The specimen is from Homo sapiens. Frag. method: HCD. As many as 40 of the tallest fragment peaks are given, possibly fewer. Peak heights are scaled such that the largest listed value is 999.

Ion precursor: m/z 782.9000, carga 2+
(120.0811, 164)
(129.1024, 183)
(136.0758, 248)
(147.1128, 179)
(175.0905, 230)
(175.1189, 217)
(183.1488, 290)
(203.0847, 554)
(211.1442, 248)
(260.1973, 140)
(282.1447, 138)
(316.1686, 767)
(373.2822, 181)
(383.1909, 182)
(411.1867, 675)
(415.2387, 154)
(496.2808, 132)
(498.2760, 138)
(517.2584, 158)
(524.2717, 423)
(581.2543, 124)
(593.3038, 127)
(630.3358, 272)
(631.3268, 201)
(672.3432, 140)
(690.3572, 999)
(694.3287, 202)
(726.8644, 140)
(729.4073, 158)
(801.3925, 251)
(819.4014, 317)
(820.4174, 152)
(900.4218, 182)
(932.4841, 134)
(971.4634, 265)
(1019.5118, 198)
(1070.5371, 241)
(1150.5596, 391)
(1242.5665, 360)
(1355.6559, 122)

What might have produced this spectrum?
MALVMTVEPGFGGQK
Reliability: 0.99

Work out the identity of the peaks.
| m/z | ion |
|---|---|
| 147.1128 | y1 |
| 593.3038 | y6 |
| 690.3572 | y7 |
| 819.4014 | y8 |
| 1019.5118 | y10 |
| 1150.5596 | y11 |
| 203.0847 | b2 |
| 316.1686 | b3 |
| 415.2387 | b4 |
| 129.1024 | y1-18 |
| 801.3925 | y8-18 |
| 175.0905 | a2 |
| 383.1909 | VEPG internal |
| 120.0811 | imm F |

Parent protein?
Ribulose-phosphate 3-epimerase (RPE, Q96AT9), residues 137 to 151.

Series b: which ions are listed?
b2, b3 and b4.

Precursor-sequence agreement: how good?
Using the theoretical m/z of 782.8967, one obtains an error of +4.2 ppm.